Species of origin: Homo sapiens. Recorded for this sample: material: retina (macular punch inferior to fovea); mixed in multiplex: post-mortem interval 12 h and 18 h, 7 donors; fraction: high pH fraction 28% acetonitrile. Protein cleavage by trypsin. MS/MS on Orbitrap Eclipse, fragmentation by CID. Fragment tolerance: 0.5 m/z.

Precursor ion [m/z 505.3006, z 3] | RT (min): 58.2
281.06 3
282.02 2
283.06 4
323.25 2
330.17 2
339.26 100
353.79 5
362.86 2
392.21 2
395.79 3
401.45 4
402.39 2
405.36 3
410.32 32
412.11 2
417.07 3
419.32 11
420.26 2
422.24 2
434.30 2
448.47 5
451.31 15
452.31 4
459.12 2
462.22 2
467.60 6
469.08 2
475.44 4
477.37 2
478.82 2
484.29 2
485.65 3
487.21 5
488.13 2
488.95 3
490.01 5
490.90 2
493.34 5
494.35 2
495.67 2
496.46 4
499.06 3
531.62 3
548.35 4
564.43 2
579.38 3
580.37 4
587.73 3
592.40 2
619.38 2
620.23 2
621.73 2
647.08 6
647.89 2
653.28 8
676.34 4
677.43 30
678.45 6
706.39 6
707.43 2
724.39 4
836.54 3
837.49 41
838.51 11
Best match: [+304.2071]-ANFSLPEK[+304.2071] [85%]; else [+304.2071]-QFPIGSEK[+304.2071] [10%]
Chemical formula: C57[13C]14H114N12[15N]4O19
Precursor error: +0.2 ppm
Explained intensity: 65%
Bonds covered: 4 of 7
Precursor neutral mass: 1512.880 Da
Order not shown by the fragments: A1-S4
Peak labels (first sequence): 339.26 = y3(2+) | 837.49 = b5 | 410.32 = b5-H2O(2+) | 677.43 = y3 | 451.31 = y1 | 419.32 = b5(2+) | 838.51 = b5 isotope | 678.45 = y3 isotope | 706.39 = b4-H2O | 724.39 = b4 | 452.31 = y1 isotope | 580.37 = y2 | 395.79 = y4(2+) | 619.38 = b3-H2O | 434.30 = y1-NH3 | 707.43 = b4-H2O isotope